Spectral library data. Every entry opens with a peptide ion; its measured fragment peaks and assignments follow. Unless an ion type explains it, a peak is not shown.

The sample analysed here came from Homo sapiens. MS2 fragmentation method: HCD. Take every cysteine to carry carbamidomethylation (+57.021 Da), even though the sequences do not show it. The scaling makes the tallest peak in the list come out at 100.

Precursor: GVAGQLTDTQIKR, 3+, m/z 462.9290
129.103, 100 "a2"
861.480, 62 "y7"
615.845, 47 "y11^2"
157.098, 40 "b2"
580.326, 30 "y10^2"
760.434, 30 "y6"
974.563, 30 "y8"
257.125, 28 "internal-AGQ"
645.407, 24 "y5"
543.305, 23 "y9-NH3^2"
487.788, 23 "y8^2"
431.245, 19 "y7^2"
186.088, 18 "internal-GQ"
175.119, 14 "y1"
323.208, 10 "y5^2"
542.812, 9 "y9-H2O^2"
129.067, 8 "internal-AG"
303.215, 8 "y2"
607.337, 7 "y11-NH3^2"
416.299, 7 "y3"
606.839, 7 "b12^2"
Estimated probability: 99%

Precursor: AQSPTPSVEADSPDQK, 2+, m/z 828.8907
1172.542, 100 "y11"
200.103, 73 "b2"
574.280, 60 "y5"
487.252, 52 "y4"
275.171, 47 "y2"
258.145, 45 "y2-NH3"
183.077, 44 "b2-NH3"
760.351, 42 "y7"
185.092, 41 "internal-SP"
586.778, 35 "y11^2"
287.135, 33 "b3"
1370.640, 32 "y13"
889.397, 31 "y8"
199.108, 31 "internal-PT"
1075.492, 30 "y10"
257.161, 30 "y2-H2O"
268.130, 19 "internal-SPT-H2O"
157.098, 19 "internal-SP-CO"
129.103, 18 "y1-H2O"
689.313, 15 "y6"
1273.607, 14 "y12"
599.268, 13 "internal-PSVEAD"
1154.531, 13 "y11-H2O"
1457.678, 13 "y14"
286.139, 12 "internal-SPT"
147.114, 12 "y1"
390.196, 11 "y3"
171.113, 10 "internal-PT-CO"
Estimated probability: 99%

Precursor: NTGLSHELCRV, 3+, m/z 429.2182
535.779, 100 "y9^2"
450.727, 59 "y7^2"
507.270, 28 "y8^2"
586.303, 26 "y10^2"
188.103, 15 "a2"
216.098, 15 "b2"
407.210, 14 "y6^2"
423.547, 12 "precursor-NH3^3"
110.072, 11 "H immonium"
442.214, 9 "y7-NH3^2"
423.216, 9 "precursor-H2O^3"
527.271, 9 "y9-NH3^2"
391.206, 6 "y10^3"
Estimated probability: 90%